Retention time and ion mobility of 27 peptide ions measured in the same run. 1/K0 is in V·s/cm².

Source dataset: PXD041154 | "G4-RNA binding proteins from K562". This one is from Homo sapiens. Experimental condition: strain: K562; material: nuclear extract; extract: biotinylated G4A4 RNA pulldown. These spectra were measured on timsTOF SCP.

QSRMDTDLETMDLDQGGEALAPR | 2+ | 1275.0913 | 28.7 min | 1.250
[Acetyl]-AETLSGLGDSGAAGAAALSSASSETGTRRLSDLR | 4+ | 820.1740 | 32.6 min | 1.037
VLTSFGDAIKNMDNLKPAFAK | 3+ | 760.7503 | 34.0 min | 1.014
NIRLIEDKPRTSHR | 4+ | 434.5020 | 9.7 min | 0.755
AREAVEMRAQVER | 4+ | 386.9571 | 11.5 min | 0.717
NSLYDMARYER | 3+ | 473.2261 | 22.8 min | 0.773
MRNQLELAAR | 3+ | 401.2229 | 15.7 min | 0.738
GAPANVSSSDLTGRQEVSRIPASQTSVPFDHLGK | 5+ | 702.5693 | 23.9 min | 0.957
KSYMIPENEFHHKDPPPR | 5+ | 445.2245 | 14.5 min | 0.732
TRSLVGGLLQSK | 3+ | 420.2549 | 22.8 min | 0.749
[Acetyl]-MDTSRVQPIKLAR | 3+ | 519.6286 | 22.1 min | 0.821
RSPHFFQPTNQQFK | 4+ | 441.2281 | 17.5 min | 0.760
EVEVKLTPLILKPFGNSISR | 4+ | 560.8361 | 33.4 min | 0.855
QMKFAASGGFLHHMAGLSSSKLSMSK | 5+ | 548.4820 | 25.7 min | 0.849
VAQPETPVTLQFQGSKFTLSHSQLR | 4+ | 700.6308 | 28.3 min | 0.945
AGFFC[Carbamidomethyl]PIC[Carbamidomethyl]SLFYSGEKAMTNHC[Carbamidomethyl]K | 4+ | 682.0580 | 40.6 min | 0.902
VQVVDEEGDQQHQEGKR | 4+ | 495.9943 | 9.2 min | 0.785
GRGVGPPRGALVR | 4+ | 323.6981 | 11.5 min | 0.683
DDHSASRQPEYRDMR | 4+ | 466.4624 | 9.8 min | 0.765
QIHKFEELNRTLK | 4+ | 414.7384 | 15.1 min | 0.723
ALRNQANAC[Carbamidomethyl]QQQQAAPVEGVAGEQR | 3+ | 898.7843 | 14.6 min | 0.950
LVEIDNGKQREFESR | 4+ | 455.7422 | 15.6 min | 0.793
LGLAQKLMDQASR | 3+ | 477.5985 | 25.4 min | 0.749
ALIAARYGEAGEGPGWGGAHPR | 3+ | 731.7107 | 20.4 min | 0.993
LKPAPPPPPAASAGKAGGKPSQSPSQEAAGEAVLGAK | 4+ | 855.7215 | 16.5 min | 1.033
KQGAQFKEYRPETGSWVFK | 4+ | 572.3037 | 21.8 min | 0.864
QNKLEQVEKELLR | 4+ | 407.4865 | 27.9 min | 0.721